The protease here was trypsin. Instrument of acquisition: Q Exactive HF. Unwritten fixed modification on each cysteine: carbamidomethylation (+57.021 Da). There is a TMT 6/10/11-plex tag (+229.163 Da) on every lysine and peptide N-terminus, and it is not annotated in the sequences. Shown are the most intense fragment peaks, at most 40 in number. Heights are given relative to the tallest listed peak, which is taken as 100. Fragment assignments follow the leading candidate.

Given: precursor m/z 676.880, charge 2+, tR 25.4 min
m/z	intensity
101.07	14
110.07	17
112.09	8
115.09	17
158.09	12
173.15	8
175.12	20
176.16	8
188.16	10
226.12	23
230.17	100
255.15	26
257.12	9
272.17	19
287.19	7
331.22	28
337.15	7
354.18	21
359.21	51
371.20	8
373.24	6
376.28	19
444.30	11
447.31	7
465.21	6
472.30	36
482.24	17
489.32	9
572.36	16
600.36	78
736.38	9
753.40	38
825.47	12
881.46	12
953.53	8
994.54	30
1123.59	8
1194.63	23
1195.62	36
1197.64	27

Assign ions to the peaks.
175.12 [y1+] | 272.17 [y2+] | 753.40 [y6+] | 881.46 [y7+] | 994.54 [y8+] | 359.21 [b1+] | 472.30 [b2+] | 600.36 [b3+] | 825.47 [b5+] | 953.53 [b6+] | 158.09 [y1-NH3+] | 255.15 [y2-NH3+] | 736.38 [y6-NH3+] | 331.22 [a1+] | 444.30 [a2+] | 572.36 [a3+] | 226.12 [internal-QP] | 257.12 [internal-QQ] | 354.18 [internal-QPQ] | 482.24 [internal-QPQQ] | 101.07 [immonium Q] | 112.09 [immonium R-NH3] | 230.17 [cleaved tag]

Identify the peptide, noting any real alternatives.
ELQPQQQPR
Confidence: 0.99

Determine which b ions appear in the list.
b1, b2, b3, b5 and b6.

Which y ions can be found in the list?
y1, y2, y6, y7 and y8.

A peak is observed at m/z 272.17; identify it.
The ion observed at m/z 272.17 is y2+. It represents the last 2 residues (PR), charge 1+.